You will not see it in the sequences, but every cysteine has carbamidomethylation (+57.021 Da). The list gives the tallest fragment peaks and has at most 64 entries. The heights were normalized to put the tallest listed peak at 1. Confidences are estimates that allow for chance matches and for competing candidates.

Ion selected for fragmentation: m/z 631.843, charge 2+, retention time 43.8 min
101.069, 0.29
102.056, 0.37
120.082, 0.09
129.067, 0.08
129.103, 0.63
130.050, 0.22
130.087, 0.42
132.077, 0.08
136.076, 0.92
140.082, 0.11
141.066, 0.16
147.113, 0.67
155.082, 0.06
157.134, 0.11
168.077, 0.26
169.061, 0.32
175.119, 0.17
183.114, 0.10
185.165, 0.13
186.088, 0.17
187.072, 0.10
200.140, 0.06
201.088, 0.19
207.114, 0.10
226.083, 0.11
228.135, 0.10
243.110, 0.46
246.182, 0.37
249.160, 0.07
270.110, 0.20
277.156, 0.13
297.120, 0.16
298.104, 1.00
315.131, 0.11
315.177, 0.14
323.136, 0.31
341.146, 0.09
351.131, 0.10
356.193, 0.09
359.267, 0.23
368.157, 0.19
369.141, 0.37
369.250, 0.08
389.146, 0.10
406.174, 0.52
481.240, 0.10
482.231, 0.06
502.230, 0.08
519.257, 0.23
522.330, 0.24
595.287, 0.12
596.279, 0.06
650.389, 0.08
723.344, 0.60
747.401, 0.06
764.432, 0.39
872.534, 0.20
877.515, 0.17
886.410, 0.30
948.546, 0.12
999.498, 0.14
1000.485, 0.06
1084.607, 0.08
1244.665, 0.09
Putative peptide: QGEALNQYLVK (99%)
Backbone bonds with an ion: 9 of 10
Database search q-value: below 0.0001
Neutral mass: 1261.671 Da
Order taken from the database: Q1-G2
Identified fragments: 147.113 is y1 | 246.182 is y2 | 359.267 is y3 | 522.330 is y4 | 650.389 is y5 | 764.432 is y6 | 877.515 is y7 | 948.546 is y8 | 186.088 is b2 | 315.131 is b3 | 129.103 is y1-H2O | 130.087 is y1-NH3 | 747.401 is y6-NH3 | 168.077 is b2-H2O | 169.061 is b2-NH3 | 297.120 is b3-H2O | 298.104 is b3-NH3 | 368.157 is b4-H2O | 369.141 is b4-NH3 | 481.240 is b5-H2O | 482.231 is b5-NH3 | 595.287 is b6-H2O | 723.344 is b7-H2O | 886.410 is b8-H2O | 999.498 is b9-H2O | 1000.485 is b9-NH3 | 101.069 is a1 | 187.072 is int(GE) | 200.140 is int(LN-CO) | 201.088 is int(EA) | 228.135 is int(LN) | 243.110 is int(NQ) | 249.160 is int(YL-CO) | 277.156 is int(YL) | 356.193 is int(LNQ) | 406.174 is int(NQY) | 519.257 is int(LNQY) | 102.056 is Imm-E | 136.076 is Imm-Y

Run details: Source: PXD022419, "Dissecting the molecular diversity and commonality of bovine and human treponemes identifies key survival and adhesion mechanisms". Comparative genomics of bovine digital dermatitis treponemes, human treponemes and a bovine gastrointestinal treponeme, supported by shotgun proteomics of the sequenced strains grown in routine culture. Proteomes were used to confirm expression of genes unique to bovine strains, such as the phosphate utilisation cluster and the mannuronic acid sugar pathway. Recorded for this sample: material: cell pellet. Digestion of the proteins employed trypsin. Recorded on Q Exactive.